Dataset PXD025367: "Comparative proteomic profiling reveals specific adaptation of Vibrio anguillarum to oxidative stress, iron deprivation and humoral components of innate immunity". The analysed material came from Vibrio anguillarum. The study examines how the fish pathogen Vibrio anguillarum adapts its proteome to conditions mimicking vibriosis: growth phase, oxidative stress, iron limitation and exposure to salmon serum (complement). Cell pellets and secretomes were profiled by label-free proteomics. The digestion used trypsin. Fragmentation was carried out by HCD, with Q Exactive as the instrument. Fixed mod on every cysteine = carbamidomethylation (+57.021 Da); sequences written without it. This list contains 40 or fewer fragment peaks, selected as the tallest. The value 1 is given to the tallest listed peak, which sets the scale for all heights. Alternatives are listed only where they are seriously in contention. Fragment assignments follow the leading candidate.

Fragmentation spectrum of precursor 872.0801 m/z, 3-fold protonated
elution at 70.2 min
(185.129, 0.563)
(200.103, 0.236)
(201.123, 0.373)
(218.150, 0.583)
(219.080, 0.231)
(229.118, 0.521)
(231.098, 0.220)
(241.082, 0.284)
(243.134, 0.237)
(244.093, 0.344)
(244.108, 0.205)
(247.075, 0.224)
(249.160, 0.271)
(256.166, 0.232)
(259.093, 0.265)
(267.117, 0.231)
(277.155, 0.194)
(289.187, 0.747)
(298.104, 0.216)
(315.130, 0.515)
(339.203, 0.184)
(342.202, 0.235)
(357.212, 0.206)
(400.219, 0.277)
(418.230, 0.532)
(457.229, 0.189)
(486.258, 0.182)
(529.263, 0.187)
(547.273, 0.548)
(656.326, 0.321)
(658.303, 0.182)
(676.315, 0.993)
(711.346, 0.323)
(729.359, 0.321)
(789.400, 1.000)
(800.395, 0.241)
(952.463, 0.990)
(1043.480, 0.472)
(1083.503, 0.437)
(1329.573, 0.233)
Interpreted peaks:
y_2 +AK	218.150
y_3 +A	289.187
y_4 +E	418.230
y_5 +E	547.273
y_6 +E	676.315
y_7 +L	789.400
y_8 +Y	952.463
y_9 +M	1083.503
b_2 +LA	185.129
b_3 +A	256.166
b_4 +T	357.212
b_5 +E	486.258
b_7 +GW	729.359
b_8 +A	800.395
b_10 +QD	1043.480
y_2-NH3	201.123
y_4-H2O	400.219
y_5-H2O	529.263
y_6-H2O	658.303
b_4-H2O	339.203
b_7-H2O	711.346
AQ internal	200.103
DL internal	229.118
TE internal	231.098
EE-H2O internal	241.082
LE internal	243.134
QD internal	244.093
GW internal	244.108
YL-CO internal	249.160
EE internal	259.093
YL internal	277.155
AQD internal	315.130
DLL internal	342.202
DLLD internal	457.229
Proposed peptide: LAATEGWAQDLLDM(+15.99)MYLEEEAAK
How sure: good, 90%
Modifications: oxidation on M14 | Calculated mass: 2613.1979 Da | Mass error: +7.9 ppm | Bond coverage: 15 of 22 | Neutral mass: 2613.218 Da | Stretches of unproven order: L1-A2, G6-W7, Q9-D10, L11-M14, A22-K23